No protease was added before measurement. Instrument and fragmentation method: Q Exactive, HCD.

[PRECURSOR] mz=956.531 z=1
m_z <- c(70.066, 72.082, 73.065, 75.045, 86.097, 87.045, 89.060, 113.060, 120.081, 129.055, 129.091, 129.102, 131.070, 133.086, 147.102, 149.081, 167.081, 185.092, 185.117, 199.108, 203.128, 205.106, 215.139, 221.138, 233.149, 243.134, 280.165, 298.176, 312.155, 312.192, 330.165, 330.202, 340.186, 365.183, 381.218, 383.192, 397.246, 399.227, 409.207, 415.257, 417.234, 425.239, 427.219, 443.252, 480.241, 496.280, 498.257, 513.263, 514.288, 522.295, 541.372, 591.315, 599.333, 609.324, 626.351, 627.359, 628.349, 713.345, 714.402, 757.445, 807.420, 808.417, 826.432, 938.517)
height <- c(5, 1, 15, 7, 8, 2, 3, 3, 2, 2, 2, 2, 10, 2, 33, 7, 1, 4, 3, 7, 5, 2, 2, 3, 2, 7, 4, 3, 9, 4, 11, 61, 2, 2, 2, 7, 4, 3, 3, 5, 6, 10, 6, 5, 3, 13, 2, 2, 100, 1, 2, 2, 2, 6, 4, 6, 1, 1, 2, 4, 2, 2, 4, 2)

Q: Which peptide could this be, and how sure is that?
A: LESLPSPTL (very high)

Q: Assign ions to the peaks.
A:
- 70.066: immonium P
- 86.097: immonium L/I
- 167.081: internal-PS-H2O
- 185.092: internal-PS
- 199.108: internal-PT
- 215.139: a2
- 233.149: y2
- 243.134: b2
- 280.165: internal-SLP-H2O
- 298.176: internal-SLP
- 312.192: y3-H2O
- 330.165: b3
- 330.202: y3
- 383.192: internal-PSPT
- 399.227: y4-H2O
- 415.257: a4
- 417.234: y4
- 425.239: b4-H2O
- 427.219: internal-ESLP
- 443.252: b4
- 496.280: y5-H2O
- 514.288: y5
- 522.295: b5-H2O
- 609.324: b6-H2O
- 714.402: y7
- 807.420: b8-H2O
- 938.517: prec-H2O
Further peaks fit a co-eluting peptide: AEPTVTNIL [z=1] - b5 498.257, b7 713.345, y7 757.445, b8 826.432